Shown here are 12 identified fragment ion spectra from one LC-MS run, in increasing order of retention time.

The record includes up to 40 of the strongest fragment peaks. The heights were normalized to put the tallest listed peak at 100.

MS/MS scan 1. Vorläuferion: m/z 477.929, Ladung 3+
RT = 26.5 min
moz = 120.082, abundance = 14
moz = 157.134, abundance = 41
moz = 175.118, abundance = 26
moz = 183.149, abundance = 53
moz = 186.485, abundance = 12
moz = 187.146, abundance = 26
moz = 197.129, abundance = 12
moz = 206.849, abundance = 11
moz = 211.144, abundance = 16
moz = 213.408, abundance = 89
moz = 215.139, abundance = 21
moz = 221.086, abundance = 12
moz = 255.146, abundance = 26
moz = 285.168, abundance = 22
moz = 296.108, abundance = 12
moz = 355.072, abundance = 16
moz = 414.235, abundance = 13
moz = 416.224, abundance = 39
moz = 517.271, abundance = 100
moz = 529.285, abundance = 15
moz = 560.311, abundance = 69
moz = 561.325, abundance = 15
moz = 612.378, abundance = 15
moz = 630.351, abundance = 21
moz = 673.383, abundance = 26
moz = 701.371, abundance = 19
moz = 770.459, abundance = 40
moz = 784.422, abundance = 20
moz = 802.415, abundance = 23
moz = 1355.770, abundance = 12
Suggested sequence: RQPFTATITGSPR
Match confidence: very high, 99%
Observed mass: 1430.765 Da
Annotation: 517.271 = y5 | 416.224 = y4 | 255.146 = y2-17 | 175.118 = y1 | 802.415 = b7 | 285.168 = b2 | 630.351 = y6 | 701.371 = b6 | 529.285 = b4 | 120.082 = F immonium

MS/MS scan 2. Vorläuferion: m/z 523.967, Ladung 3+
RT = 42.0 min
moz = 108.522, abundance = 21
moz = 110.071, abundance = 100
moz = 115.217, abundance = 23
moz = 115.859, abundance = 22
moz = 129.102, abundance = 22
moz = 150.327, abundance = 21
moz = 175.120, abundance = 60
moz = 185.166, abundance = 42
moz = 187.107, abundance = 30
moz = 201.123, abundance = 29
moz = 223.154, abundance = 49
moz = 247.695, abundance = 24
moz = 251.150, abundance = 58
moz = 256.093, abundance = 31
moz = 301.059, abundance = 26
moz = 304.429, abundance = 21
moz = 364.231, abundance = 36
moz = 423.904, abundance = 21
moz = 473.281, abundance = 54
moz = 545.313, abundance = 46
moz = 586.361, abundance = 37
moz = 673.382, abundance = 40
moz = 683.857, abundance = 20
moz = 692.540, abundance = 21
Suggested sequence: LLHLPGESHLAGLGR
Match confidence: high, 90%
Observed mass: 1568.879 Da
Annotation: 110.071 = H immonium | 175.120 = y1 | 473.281 = y5 | 586.361 = y6 | 364.231 = b3

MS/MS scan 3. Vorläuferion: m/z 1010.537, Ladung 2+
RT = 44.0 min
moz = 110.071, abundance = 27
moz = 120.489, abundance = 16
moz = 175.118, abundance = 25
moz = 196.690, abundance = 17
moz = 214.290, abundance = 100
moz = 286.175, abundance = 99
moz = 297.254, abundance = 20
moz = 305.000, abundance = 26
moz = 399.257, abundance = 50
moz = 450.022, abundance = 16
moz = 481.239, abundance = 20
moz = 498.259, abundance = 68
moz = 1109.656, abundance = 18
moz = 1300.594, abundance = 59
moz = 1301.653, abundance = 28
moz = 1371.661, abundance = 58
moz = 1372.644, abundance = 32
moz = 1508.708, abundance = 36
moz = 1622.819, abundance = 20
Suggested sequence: TAIIIHAGADNFANIPPER
Match confidence: high, 90%
Observed mass: 2019.059 Da
Annotation: 286.175 = b3 | 498.259 = y4 | 1300.594 = y12 | 1371.661 = y13 | 399.257 = b4 | 1508.708 = y14 | 110.071 = H immonium | 175.118 = y1 | 481.239 = y4-17

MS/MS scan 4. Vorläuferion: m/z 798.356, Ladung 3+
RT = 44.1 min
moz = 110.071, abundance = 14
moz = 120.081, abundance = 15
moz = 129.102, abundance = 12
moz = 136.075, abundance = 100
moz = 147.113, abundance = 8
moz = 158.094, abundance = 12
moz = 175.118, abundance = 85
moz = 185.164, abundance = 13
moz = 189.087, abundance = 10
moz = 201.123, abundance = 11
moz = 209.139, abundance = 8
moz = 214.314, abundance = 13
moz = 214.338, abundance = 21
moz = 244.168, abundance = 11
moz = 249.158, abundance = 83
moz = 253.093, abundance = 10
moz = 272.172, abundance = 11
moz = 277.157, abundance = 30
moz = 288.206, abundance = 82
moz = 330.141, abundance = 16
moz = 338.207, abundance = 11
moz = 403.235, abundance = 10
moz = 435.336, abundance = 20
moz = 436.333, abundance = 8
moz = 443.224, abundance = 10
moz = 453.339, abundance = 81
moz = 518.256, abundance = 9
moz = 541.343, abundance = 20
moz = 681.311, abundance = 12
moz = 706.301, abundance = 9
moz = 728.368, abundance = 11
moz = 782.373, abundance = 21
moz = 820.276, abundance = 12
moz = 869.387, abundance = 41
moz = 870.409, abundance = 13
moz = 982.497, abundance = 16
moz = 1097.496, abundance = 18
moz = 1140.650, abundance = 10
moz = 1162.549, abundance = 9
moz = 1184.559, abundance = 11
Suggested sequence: YLADEHDHDLSDLSTYDDIR
Match confidence: very high, 99%
Observed mass: 2392.046 Da
Annotation: 136.075 = Y immonium | 175.118 = y1 | 249.158 = a2 | 288.206 = y2 | 869.387 = y7 | 277.157 = b2 | 782.373 = y6 | 1097.496 = y9 | 982.497 = y8 | 110.071 = H immonium | 158.094 = y1-17 | 681.311 = y5 | 1184.559 = y10 | 201.123 = int. LS | 253.093 = int. HD | 403.235 = y3 | 189.087 = int. ST | 706.301 = b12^2+ | 518.256 = y4

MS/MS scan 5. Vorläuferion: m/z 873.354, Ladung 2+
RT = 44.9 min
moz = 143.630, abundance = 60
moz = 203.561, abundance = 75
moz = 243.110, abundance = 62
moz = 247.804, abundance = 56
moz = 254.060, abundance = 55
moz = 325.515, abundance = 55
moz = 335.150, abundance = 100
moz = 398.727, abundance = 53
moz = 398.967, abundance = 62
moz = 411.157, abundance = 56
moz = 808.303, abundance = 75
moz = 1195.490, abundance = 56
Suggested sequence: NQGAFGFSEPC(cam)TDC(cam)R
Match confidence: high, 90%
Observed mass: 1744.693 Da
Annotation: 335.150 = y2 | 808.303 = y6 | 243.110 = b2 | 1195.490 = b11

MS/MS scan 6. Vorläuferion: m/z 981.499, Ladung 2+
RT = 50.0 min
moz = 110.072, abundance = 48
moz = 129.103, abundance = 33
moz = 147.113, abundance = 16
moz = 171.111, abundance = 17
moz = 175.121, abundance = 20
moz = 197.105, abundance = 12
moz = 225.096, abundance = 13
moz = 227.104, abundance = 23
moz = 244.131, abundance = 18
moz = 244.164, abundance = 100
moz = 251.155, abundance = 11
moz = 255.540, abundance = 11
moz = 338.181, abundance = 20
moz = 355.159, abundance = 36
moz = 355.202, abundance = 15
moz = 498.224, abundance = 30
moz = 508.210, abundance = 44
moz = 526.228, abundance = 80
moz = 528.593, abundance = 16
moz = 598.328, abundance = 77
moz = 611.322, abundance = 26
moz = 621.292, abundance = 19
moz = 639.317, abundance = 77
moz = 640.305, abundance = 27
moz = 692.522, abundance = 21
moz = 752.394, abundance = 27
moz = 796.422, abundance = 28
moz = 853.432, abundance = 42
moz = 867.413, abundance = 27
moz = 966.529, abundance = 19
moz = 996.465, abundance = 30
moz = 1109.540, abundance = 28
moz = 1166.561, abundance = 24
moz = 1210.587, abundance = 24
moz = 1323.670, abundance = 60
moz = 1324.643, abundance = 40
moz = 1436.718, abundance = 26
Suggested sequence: DSVSHIIDELGPTPEQPK
Match confidence: very high, 99%
Observed mass: 1960.983 Da
Annotation: 244.164 = y2 | 526.228 = b5 | 639.317 = b6 | 598.328 = y5 | 1323.670 = y12 | 110.072 = H immonium | 508.210 = b5-18 | 853.432 = y8 | 355.159 = int. PEQ | 129.103 = y1-18 | 996.465 = b9 | 1109.540 = b10 | 796.422 = y7 | 867.413 = b8 | 752.394 = b7 | 1210.587 = y11 | 1166.561 = b11 | 227.104 = int. PE | 338.181 = int. SHI | 966.529 = y9 | 621.292 = b6-18 | 147.113 = y1 | 355.202 = y3-17 | 225.096 = int. SH

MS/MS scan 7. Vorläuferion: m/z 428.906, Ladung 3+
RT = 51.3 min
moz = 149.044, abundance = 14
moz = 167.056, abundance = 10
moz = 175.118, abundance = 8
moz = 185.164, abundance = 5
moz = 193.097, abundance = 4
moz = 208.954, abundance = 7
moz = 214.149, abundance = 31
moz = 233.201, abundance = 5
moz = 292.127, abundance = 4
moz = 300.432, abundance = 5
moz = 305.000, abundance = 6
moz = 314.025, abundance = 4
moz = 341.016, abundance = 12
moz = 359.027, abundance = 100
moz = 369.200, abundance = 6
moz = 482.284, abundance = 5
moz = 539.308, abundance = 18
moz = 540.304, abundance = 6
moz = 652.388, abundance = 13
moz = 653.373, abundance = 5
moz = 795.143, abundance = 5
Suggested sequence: ELAGYVLGLGHR
Match confidence: high, 90%
Observed mass: 1283.696 Da
Annotation: 539.308 = y5 | 652.388 = y6 | 175.118 = y1 | 369.200 = y3 | 482.284 = y4

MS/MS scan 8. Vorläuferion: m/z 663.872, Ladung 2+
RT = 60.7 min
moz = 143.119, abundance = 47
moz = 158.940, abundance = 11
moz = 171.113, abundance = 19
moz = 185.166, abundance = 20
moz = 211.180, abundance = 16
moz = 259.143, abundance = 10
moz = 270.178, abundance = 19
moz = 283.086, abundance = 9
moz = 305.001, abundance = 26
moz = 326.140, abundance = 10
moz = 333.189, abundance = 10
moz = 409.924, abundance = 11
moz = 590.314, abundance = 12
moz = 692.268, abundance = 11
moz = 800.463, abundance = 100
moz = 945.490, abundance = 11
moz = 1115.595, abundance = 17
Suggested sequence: GIADGLPLSAVTGR
Match confidence: high, 90%
Observed mass: 1325.729 Da
Annotation: 800.463 = y8 | 143.119 = a2 | 171.113 = b2 | 590.314 = y6 | 333.189 = y3

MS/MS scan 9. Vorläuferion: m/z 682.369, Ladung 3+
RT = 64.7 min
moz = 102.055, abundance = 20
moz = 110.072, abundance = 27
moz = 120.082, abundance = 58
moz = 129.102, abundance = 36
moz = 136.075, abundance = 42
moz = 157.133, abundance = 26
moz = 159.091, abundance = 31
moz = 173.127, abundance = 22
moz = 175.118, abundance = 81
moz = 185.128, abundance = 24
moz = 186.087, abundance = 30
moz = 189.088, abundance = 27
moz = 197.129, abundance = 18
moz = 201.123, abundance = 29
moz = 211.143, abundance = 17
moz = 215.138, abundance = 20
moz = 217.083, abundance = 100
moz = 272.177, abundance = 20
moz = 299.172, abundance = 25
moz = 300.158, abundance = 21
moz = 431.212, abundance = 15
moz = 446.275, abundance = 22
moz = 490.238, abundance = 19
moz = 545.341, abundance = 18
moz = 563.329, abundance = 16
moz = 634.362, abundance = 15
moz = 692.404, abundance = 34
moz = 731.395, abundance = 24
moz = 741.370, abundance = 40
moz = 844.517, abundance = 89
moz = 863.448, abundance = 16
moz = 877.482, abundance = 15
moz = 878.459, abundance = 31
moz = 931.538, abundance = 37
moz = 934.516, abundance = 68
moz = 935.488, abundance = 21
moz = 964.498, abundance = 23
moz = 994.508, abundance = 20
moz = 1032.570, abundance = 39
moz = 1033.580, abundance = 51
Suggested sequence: GRFEPPGIGTVGNAFVSALR
Match confidence: high, 90%
Observed mass: 2044.085 Da
Annotation: 175.118 = y1 | 934.516 = y9 | 120.082 = F immonium | 1033.580 = y10 | 741.370 = b7 | 692.404 = y6 | 446.275 = y4 | 994.508 = b10-18 | 102.055 = E immonium | 490.238 = b4 | 545.341 = y5 | 877.482 = y8

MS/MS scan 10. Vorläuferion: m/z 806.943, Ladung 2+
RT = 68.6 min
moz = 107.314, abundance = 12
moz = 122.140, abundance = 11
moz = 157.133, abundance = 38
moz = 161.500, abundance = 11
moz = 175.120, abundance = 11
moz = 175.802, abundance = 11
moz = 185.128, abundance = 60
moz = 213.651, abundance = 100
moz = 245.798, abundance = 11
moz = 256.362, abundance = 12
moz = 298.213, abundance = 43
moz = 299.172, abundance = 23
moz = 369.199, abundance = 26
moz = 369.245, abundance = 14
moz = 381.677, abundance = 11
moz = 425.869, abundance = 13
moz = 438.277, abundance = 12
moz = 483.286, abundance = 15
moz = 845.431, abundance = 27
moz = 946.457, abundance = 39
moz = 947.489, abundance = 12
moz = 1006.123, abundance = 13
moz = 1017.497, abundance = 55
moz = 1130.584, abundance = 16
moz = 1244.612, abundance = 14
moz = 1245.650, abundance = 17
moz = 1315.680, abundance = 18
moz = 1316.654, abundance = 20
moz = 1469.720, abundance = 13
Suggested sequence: AILANLATSLFEHGR
Match confidence: very high, 99%
Observed mass: 1611.871 Da
Annotation: 185.128 = b2 | 1017.497 = y9 | 298.213 = b3 | 946.457 = y8 | 157.133 = a2 | 845.431 = y7 | 369.199 = y3 | 299.172 = int. LAN | 1315.680 = y12 | 1130.584 = y10 | 483.286 = b5 | 369.245 = b4 | 175.120 = y1

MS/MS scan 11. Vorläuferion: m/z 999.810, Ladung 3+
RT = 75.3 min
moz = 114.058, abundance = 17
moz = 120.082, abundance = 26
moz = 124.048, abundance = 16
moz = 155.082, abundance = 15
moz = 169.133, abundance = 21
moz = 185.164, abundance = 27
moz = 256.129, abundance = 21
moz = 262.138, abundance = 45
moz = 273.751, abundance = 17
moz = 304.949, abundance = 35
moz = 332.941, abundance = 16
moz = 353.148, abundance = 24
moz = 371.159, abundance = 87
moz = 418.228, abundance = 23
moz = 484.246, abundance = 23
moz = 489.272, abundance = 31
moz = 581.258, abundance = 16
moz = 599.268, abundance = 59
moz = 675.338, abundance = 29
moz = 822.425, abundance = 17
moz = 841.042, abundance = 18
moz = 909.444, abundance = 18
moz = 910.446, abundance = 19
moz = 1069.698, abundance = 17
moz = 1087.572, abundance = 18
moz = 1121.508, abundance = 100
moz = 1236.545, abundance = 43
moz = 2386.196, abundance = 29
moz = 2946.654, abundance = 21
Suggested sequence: VLYDFVNNEALPGTDIDPDSFWAGVDK
Match confidence: high, 90%
Observed mass: 2996.408 Da
Annotation: 1121.508 = y10 | 599.268 = int. PGTDID | 262.138 = y2 | 1236.545 = y11 | 489.272 = y5 | 675.338 = y6 | 185.164 = a2 | 120.082 = F immonium | 418.228 = y4 | 256.129 = int. PGT | 910.446 = y8 iso1 | 909.444 = y8 | 822.425 = y7 | 155.082 = int. PG

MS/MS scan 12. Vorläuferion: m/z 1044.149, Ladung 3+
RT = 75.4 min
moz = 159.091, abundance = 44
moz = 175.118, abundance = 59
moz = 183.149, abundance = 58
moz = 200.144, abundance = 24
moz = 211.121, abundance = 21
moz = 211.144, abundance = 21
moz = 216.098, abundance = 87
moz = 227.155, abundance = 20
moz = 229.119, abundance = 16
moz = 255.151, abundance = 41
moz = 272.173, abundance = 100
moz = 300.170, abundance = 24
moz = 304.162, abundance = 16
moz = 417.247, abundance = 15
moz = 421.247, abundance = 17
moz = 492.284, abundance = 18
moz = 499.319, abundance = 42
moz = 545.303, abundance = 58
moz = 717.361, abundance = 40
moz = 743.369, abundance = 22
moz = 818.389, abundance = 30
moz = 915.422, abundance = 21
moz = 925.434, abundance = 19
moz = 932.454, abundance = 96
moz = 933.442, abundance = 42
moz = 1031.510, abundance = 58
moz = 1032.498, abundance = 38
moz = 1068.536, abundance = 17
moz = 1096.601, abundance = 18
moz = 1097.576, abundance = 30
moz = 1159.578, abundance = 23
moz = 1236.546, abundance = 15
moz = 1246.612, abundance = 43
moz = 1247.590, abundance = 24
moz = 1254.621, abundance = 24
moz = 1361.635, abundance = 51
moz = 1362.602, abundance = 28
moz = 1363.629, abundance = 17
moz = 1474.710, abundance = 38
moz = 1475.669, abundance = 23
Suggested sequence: WIETEWNNTIEPFTDGEPLDEDARPR
Match confidence: high, 90%
Observed mass: 3129.425 Da
Annotation: 272.173 = y2 | 175.118 = y1 | 159.091 = W immonium | 499.319 = y4 | 1254.621 = y11 | 300.170 = b2 | 743.369 = y6 | 1068.536 = y9

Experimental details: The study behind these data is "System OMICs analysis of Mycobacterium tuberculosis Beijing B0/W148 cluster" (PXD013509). Biological source: Mycobacterium tuberculosis. The proteins had been digested by trypsin. Acquisition was done on Q Exactive.